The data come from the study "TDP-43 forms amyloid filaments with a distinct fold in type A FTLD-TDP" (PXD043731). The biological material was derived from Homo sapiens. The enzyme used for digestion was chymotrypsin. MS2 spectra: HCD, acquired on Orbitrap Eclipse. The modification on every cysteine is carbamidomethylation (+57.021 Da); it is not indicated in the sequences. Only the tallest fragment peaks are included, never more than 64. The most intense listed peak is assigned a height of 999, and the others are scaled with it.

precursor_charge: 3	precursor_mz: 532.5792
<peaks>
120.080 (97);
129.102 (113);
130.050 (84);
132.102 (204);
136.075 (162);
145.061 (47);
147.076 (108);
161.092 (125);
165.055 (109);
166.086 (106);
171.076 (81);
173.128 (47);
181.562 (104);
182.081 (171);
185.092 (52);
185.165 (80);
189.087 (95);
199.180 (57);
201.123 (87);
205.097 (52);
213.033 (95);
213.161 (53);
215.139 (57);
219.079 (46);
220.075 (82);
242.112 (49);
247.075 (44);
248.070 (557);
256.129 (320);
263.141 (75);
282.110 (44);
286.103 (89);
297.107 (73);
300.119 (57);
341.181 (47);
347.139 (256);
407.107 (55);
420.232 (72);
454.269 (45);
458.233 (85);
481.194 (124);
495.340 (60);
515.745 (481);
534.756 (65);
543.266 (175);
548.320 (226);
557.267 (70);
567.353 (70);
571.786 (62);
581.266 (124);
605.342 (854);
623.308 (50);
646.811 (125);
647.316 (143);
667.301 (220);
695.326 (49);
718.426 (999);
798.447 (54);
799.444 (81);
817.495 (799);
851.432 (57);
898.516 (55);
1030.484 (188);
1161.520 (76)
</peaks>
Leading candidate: TSDPRLKECMDML
Estimated probability: 90%
Chemical formula: C64H110N18O23S3; Share of listed intensity explained: 14%; Bonds covered: 6 of 12; Observed mass: 1594.716 Da
Annotation: y1 = 132.102, y2 = 263.141, y10(2+) = 646.811, b2 = 189.087, b5 = 557.267, b7 = 798.447, b11(2+) = 667.301, b2-H2O = 171.076, b3-H2O = 286.103, a2 = 161.092, y10(2+) 13C = 647.316